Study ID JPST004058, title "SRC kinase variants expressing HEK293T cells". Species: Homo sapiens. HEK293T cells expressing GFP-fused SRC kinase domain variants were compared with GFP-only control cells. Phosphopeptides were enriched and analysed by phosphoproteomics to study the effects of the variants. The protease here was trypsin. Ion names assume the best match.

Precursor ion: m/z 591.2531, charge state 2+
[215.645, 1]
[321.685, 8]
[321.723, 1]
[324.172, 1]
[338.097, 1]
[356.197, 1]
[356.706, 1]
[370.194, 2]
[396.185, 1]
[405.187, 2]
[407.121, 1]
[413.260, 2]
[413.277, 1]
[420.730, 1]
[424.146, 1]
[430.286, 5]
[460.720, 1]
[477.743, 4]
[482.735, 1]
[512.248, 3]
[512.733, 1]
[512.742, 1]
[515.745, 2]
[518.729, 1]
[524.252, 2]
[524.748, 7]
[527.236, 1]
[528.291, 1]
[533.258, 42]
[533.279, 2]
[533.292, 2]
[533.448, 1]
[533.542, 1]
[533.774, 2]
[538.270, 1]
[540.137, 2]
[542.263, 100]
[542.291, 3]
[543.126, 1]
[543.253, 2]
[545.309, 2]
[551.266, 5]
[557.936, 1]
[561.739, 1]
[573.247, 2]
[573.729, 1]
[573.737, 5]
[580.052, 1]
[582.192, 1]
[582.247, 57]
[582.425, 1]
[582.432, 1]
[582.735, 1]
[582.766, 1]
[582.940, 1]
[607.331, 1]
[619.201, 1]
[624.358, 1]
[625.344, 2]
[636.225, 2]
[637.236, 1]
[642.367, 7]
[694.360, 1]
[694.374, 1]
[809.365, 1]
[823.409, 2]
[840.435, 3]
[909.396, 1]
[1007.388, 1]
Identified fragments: y3 +VRR at 430.286; y4 +D at 545.309; y5 +P at 642.367; y5(2+) at 321.685; y6 +S[Phospho] at 809.365; y6(2+) at 405.187; b4 at 540.137; b8 at 1007.388; y3-17 at 413.260; y4-17 at 528.291; y5-18 at 624.358; y5-17 at 625.344; y6-98(2+) at 356.197; y6-18(2+) at 396.185; y7-98 at 840.435; y8-98(2+) at 477.743; b8-98 at 909.396; precursor-98(2+) at 542.263; precursor-18(2+) at 582.247; precursor-17(2+) at 582.735
Sequence: ENES[Phospho]PDVRR, 0.99
Molecular formula: C43H73N16O21P
Share of listed intensity explained: 62%
Bonds covered: 5 of 8
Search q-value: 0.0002
Protein match: THO complex subunit 1 (THOC1, Q96FV9)
Location: 557-565
Observed mass: 1180.492 Da
Order taken from the database: E1-E3, V7-R8